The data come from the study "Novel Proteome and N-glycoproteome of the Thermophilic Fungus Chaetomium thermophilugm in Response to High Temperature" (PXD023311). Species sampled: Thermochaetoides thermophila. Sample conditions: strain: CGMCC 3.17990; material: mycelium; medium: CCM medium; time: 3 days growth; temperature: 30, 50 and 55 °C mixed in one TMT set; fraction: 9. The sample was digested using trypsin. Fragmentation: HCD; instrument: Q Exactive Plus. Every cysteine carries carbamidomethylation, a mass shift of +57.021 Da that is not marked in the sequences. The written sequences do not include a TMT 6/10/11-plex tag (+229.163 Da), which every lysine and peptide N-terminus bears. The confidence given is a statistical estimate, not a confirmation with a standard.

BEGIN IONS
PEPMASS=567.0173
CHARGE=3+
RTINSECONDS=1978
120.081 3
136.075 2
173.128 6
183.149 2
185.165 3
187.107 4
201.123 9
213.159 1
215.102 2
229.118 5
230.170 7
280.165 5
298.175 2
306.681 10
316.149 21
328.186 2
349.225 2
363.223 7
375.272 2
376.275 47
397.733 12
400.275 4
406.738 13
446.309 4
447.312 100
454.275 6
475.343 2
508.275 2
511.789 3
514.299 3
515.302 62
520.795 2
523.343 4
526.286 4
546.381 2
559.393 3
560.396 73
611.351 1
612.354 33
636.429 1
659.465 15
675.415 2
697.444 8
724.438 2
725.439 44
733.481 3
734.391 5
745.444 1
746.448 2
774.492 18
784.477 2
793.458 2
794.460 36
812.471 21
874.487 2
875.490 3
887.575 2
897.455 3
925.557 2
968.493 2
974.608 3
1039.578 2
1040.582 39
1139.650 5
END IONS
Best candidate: GIDPLSLDVLAK
Chance of being right: 99%
Modifications: only the fixed ones
Error: -1.9 ppm
Explained intensity: 84%
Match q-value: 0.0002
From protein: T-complex protein 1 subunit zeta (CTHT_0019120, G0S2Z9)
Species: Chaetomium thermophilum
Observed mass: 1698.030 Da
Peak identities: {"173.128": "internal-LS-CO", "185.165": "internal-VL-CO", "187.107": "internal-DV-CO", "201.123": "internal-LS", "213.159": "internal-VL", "215.102": "internal-DV", "229.118": "internal-ID", "230.170": "intact tag", "280.165": "internal-PLS-H2O", "298.175": "internal-PLS", "316.149": "internal-SLD", "328.186": "internal-LDV", "376.275": "y1", "400.275": "b2", "447.312": "y2", "515.302": "b3", "526.286": "internal-PLSLD", "560.396": "y3", "612.354": "b4", "659.465": "y4", "697.444": "a5", "725.439": "b5", "774.492": "y5", "784.477": "a6", "794.460": "b6-H2O", "812.471": "b6", "887.575": "y6", "925.557": "b7", "974.608": "y7", "1040.582": "b8", "1139.650": "b9"}
Further peaks fit a co-eluting peptide: FEVEYAPLFK, charge 3, m/z 567.66; its peaks: y2 523.343, y3 636.429, y4 733.481, b4 734.391, b5 897.455, b6 968.493